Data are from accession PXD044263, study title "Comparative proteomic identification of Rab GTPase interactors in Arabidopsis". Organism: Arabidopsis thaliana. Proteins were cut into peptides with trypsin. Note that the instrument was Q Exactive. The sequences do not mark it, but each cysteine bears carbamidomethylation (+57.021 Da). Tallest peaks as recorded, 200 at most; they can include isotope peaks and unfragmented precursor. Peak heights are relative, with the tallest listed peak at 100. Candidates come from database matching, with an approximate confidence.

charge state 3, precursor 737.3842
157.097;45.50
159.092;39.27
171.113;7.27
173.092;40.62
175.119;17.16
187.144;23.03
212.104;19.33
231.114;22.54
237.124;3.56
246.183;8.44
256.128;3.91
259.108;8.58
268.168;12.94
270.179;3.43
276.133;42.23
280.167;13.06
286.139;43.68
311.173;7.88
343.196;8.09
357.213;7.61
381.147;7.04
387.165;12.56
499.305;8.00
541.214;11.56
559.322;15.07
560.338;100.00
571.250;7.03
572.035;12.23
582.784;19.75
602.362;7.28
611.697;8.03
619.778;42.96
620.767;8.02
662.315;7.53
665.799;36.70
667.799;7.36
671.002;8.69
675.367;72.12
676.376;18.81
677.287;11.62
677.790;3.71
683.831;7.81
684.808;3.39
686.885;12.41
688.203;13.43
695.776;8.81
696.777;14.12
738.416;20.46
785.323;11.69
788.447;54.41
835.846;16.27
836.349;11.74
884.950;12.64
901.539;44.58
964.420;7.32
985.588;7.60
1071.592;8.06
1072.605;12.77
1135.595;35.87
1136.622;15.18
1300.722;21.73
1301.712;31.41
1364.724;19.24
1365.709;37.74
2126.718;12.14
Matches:
1. ATIGVEFQTQSM[Oxidation]LIDGKEVK, 99%
Elemental formula: C96H160N24O33S
Monoisotopic mass: 2209.1300 Da
Error: +0.3 ppm
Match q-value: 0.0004
Observed mass: 2209.131 Da
Order not fixed by the main ion series: A1-T2, I3-G4, E6-Q8, T9-Q10, S11-M12, G16-E18, V19-K20
Fragment matches:
| m/z | ion |
|---|---|
| 246.183 | y2 |
| 560.338 | y5 |
| 675.367 | y6 |
| 788.447 | y7 |
| 901.539 | y8 |
| 1135.595 | y10 |
| 1364.724 | y12 |
| 884.950 | y15 2+ |
| 173.092 | b2 |
| 343.196 | b4 |
| 357.213 | y3-H2O |
| 268.168 | b3-H2O |
| 270.179 | IGV internal |
| 286.139 | GVE internal |
| 676.376 | y6 isotope |